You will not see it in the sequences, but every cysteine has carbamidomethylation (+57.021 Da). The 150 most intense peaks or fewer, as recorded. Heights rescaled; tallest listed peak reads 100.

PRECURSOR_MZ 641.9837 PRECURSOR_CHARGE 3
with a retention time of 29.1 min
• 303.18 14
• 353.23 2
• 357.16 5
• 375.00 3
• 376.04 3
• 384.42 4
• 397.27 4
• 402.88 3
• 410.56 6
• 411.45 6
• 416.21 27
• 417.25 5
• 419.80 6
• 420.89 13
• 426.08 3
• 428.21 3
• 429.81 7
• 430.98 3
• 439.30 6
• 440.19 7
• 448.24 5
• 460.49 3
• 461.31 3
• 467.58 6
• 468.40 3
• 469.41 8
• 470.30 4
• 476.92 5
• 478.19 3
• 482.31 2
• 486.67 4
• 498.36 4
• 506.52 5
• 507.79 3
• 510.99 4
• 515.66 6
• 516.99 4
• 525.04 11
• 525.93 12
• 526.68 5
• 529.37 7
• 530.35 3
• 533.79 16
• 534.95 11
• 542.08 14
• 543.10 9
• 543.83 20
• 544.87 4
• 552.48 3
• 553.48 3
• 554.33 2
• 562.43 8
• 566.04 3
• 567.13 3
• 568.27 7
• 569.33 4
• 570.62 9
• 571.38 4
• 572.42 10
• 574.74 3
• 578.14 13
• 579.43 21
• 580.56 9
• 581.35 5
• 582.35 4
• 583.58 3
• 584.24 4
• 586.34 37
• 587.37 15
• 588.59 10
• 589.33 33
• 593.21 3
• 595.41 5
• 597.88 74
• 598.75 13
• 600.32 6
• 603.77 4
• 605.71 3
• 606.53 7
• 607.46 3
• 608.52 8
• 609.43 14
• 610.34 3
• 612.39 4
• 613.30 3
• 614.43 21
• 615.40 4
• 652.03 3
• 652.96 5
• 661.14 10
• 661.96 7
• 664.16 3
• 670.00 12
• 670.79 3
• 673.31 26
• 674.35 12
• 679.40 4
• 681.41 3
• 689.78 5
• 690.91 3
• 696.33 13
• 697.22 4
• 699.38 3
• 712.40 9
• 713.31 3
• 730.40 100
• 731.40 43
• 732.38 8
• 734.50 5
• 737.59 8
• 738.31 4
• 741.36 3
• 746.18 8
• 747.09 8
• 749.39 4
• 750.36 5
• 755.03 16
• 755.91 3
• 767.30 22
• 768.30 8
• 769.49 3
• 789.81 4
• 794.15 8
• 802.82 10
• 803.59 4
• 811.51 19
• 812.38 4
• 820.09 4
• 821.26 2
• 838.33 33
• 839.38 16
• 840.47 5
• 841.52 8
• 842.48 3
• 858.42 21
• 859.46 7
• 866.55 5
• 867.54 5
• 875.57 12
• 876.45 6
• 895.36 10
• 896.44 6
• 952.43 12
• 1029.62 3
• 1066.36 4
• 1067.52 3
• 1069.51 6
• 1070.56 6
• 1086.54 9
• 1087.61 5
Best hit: SSHQQQAAGGNQGSGLIQR
Conf.: 99%
Theoretical neutral mass: 1922.9307 Da; Mass error: -0.7 ppm; Protein match: Uncharacterized protein (mhp493, Q600G2); Position in protein: 1378-1396; Measured neutral mass: 1922.929 Da; Peptide ends: one end was not made by the enzyme; Order not fixed by the main ion series: S1-Q4, Q18-R19
Annotated peaks: 303.18 (y2), 416.21 (y3), 417.25 (y3 M+1), 440.19 (b4), 529.37 (y4), 530.35 (y4 M+1), 533.79 (b11^2), 543.83 (y11^2), 579.43 (y12^2), 586.34 (y5), 587.37 (y5 M+1), 597.88 (b12^2), 670.00 (b14^2 or y14-H2O^2), 673.31 (y6), 674.35 (y6 M+1), 696.33 (b6), 697.22 (b6 M+1), 712.40 (y7-H2O), 730.40 (y7), 731.40 (y7 M+1), 755.03 (b16^2), 767.30 (b7), 768.30 (b7 M+1), 811.51 (b17^2), 838.33 (b8), 839.38 (b8 M+1), 858.42 (y8), 859.46 (y8 M+1), 875.57 (y17^2 or b18^2), 895.36 (b9), 896.44 (b9 M+1), 952.43 (b10), 1066.36 (b11), 1067.52 (b11 M+1), 1086.54 (y11), 1087.61 (y11 M+1)

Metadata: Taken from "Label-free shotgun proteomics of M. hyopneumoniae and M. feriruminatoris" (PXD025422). The study covers Mesomycoplasma hyopneumoniae 232 and Mycoplasma feriruminatoris. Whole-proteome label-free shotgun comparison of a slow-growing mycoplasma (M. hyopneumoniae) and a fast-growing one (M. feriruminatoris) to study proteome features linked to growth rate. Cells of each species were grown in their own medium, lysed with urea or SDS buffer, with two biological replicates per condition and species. Digest: trypsin. MS instrument: LTQ Orbitrap Velos | fragmentation: CID. Expect fragment mass errors of up to 0.5 m/z.